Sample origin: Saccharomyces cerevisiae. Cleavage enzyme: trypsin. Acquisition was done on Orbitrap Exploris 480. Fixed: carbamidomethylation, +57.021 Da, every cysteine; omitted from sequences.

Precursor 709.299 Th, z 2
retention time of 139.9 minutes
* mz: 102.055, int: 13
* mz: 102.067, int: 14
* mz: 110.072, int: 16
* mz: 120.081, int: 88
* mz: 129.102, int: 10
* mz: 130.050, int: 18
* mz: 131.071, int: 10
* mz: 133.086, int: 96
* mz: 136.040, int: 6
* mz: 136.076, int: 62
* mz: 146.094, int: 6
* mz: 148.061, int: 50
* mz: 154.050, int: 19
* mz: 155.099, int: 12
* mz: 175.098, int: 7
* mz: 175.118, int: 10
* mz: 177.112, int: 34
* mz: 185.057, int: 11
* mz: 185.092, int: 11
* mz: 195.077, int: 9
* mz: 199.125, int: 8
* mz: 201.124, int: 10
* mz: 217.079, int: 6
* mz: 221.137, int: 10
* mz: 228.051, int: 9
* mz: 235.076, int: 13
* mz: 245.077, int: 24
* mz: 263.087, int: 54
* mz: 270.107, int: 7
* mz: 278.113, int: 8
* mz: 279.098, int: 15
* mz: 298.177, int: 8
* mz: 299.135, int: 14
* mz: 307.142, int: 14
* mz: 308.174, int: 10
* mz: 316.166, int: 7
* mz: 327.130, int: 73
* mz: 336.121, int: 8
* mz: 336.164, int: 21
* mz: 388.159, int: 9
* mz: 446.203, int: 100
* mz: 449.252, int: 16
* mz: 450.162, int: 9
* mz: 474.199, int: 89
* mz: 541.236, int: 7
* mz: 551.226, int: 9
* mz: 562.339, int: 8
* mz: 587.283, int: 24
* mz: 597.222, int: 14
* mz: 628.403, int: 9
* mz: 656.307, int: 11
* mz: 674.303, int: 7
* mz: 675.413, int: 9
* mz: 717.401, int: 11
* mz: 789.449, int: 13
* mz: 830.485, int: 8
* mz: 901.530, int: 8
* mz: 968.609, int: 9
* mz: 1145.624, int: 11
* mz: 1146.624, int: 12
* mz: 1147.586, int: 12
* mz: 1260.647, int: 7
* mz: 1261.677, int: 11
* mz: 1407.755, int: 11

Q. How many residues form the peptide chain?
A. Length: 14 residues.

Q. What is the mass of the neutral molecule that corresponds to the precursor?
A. Mass (neutral) 1416.583 Da, computed as (m/z − 1.00728) × 2.

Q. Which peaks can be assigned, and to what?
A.
446.203 a5
474.199 b5
120.081 F immonium
327.130 b4
136.076 Y immonium
263.087 y2
148.061 y1
587.283 b6
245.077 y2-H2O
130.050 y1-H2O
279.098 internal YD
299.135 a4
102.055 E immonium
185.092 a2
656.307 b7-H2O
201.124 internal LS
195.077 b2-H2O
336.121 internal GYD
278.113 internal GGY
270.107 b3

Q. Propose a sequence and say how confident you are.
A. [Gln->pyro-Glu]-QTGGFLSFGGGYDE
Confidence in the match: 99%

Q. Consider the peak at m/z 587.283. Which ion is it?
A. m/z 587.283 is b6: the first 6 residues (QTGGFL), charge 1+.